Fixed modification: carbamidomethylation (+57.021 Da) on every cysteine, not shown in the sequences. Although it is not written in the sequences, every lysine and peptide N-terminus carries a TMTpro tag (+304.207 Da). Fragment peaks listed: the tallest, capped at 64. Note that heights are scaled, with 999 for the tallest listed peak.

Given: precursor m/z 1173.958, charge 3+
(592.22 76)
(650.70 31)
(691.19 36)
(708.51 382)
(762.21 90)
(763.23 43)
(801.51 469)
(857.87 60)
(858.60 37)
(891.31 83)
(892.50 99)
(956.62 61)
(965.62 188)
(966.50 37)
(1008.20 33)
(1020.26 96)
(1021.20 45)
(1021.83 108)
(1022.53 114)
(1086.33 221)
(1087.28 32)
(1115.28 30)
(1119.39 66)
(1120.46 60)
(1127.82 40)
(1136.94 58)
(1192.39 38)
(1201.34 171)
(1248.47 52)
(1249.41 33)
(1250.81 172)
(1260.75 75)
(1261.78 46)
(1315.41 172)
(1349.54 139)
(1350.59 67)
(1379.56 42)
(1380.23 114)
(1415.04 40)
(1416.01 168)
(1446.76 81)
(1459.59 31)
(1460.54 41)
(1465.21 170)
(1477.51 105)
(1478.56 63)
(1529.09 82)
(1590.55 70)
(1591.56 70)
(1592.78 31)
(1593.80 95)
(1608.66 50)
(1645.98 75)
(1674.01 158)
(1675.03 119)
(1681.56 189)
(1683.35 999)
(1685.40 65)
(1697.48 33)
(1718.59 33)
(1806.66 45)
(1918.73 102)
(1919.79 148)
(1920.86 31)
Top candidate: KKMDADLSQLQTEVEEAVQECR
Assignment confidence: 0.99
Elemental formula: C130[13C]21H254N34[15N]6O50S2
Theoretical neutral mass: 3518.8531 Da
Intensity explained: 57%
Bonds covered: 16 of 21
Taxon: Homo sapiens
Measured neutral mass: 3518.852 Da
Residues the ladder does not order: K1-D4, A5-D6, C21-R22
Ion assignments:
y4: 592.22
y5 +V: 691.19
y6 +A: 762.21
y7 +E: 891.31
y8 +E: 1020.26
y9 +V: 1119.39
y10 +E: 1248.47
y11 +T: 1349.54
y12 +Q: 1477.51
y13 +L: 1590.55
y14 +Q: 1718.59
y16 +LS: 1918.73
b4^2: 708.51
b6^2 +AD: 801.51
b7^2 +L: 857.87
b9^2 +SQ: 965.62
b10^2 +L: 1022.53
b11^2 +Q: 1086.33
b13^2 +TE: 1201.34
b14^2 +V: 1250.81
b15^2 +E: 1315.41
b16^2 +E: 1380.23
b18^2 +AV: 1465.21
b19^2 +Q: 1529.09
b20^2 +E: 1593.80
y12-18: 1459.59
y12-17: 1460.54
y6 iso1: 763.23
y8 iso1: 1021.20
y10 iso1: 1249.41
y11 iso1: 1350.59
y12 iso1: 1478.56
y13 iso1: 1591.56
y16 iso1: 1919.79

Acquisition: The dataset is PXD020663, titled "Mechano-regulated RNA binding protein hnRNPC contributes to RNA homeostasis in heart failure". Organism: Homo sapiens. Protease: trypsin. Recorded with CID fragmentation (instrument: Orbitrap Fusion Lumos). Low-resolution MS/MS; allow 0.5 m/z on fragment masses.